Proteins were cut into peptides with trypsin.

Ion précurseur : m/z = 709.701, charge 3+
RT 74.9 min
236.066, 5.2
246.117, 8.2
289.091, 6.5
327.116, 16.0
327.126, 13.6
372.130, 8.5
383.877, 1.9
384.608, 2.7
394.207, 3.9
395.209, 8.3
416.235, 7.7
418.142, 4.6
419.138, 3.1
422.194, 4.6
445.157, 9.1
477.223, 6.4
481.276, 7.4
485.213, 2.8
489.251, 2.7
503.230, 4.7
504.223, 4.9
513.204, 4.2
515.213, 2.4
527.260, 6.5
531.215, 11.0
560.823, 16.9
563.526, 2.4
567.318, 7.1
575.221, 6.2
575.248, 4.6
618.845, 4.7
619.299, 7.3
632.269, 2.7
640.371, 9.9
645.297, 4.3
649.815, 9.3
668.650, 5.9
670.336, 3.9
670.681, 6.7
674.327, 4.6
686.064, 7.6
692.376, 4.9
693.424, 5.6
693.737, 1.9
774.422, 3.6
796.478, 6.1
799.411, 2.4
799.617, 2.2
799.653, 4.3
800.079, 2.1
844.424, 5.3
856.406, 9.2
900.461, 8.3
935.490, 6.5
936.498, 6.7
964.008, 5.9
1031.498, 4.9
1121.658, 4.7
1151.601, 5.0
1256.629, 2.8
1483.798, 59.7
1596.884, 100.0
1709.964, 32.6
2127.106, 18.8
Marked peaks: 640.37 (y5); 796.48 (y6 +R); 560.82 (y9²⁺ +PNL); 1483.80 (y12 +TFD); 1596.88 (y13 +I); 1709.96 (y14 +I); 935.49 (y15²⁺ +C[Carbamidomethyl]); 964.01 (y16²⁺ +G); 418.14 (b4); 531.22 (b5 +I); 513.20 (b5-H2O); 2127.11 (precursor); 327.13 (internal-DPN)
Best candidate: EAGC[Carbamidomethyl]IITFDPNLRPPLWK
Probability: 90%
Next best: none
Modifications: carbamidomethylation on C4; Matched intensity: 51%; Order not fixed by the main ion series: E1-A2, T7-D9, P10-L12, P14-K18